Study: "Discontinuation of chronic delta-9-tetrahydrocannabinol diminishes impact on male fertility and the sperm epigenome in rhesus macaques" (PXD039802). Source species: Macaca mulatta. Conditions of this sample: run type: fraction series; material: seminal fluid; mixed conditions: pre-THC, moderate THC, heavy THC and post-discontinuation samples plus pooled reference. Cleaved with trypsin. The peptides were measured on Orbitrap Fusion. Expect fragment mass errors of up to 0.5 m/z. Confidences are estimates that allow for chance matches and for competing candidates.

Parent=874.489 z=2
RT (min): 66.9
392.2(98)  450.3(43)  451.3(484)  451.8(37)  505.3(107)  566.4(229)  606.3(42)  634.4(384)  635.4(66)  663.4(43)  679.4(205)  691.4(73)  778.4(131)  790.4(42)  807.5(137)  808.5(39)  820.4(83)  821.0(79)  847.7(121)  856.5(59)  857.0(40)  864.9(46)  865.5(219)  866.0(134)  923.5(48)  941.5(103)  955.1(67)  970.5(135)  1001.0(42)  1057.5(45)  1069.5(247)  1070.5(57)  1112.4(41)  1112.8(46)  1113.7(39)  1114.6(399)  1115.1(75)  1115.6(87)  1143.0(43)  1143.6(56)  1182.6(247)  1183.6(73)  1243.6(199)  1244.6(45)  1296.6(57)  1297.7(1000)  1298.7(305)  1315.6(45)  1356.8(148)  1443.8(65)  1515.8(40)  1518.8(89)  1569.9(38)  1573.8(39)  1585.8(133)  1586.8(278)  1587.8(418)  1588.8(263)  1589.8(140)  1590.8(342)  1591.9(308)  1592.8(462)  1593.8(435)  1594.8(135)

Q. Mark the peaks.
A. y1+ (451.3); y2+ (566.4); y3+ (679.4); y4+ (807.5); y5+ (970.5); y6+ (1057.5); y7+ (1114.6); y8+ (1243.6); y9+ (1356.8); b1+ (392.2); b2+ (505.3); b3+ (634.4); b4+ (691.4); b5+ (778.4); b6+ (941.5); b7+ (1069.5); b8+ (1182.6); b9+ (1297.7); y4-NH3+ (790.4); b6-H2O+ (923.5); a3+ (606.3); a4+ (663.4); precursor-H2O++ (865.5); b3+ isotope (635.4); y4+ isotope (808.5); b7+ isotope (1070.5); b8+ isotope (1183.6); y8+ isotope (1244.6); b9+ isotope (1298.7)

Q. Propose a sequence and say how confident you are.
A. [TMTpro]-SIEGSYQLDK[TMTpro]
Assignment confidence: confident